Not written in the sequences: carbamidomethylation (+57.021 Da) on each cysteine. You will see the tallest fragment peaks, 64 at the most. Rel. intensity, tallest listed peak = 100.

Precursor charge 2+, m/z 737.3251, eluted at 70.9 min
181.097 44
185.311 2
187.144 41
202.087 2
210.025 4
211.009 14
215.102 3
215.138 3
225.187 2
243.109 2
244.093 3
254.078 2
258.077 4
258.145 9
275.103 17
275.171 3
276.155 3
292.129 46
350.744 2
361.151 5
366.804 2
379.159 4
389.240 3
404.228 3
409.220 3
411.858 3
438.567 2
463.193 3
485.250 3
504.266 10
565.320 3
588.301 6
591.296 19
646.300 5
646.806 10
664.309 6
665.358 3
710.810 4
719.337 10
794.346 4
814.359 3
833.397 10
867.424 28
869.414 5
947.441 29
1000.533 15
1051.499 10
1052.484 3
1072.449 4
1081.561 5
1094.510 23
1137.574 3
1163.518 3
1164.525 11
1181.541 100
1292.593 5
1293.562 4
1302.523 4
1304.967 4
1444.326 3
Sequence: YQSFNNQSDLEK as its M+1 isotope
Match probability: 0.90
Formula: C63H93N17O24; Explained intensity: 52%; Bond coverage: 8 of 11; Source protein: DNA primase small subunit (PRIM1, P49642); Location: 57-68
What each peak is:
  243.109 int NQ
  258.145 y2-18
  275.103 b2-17
  276.155 y2
  292.129 b2
  361.151 b3-18
  379.159 b3
  389.240 y3
  463.193 int SFNN
  504.266 y4
  591.296 y5
  646.300 y11-18(2+)
  646.806 y11-18(2+) isotope
  833.397 y7
  947.441 y8
  1094.510 y9
  1164.525 y10-17
  1181.541 y10

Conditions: The biological material was derived from Homo sapiens. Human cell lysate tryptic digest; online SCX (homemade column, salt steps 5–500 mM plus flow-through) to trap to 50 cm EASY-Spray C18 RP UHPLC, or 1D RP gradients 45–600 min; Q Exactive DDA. Recorded for this sample: material: cell lysate tryptic digest; method: 1D RP UHPLC-MS/MS, 600 min gradient. The peptides result from digestion with trypsin. How were the ions fragmented? By HCD.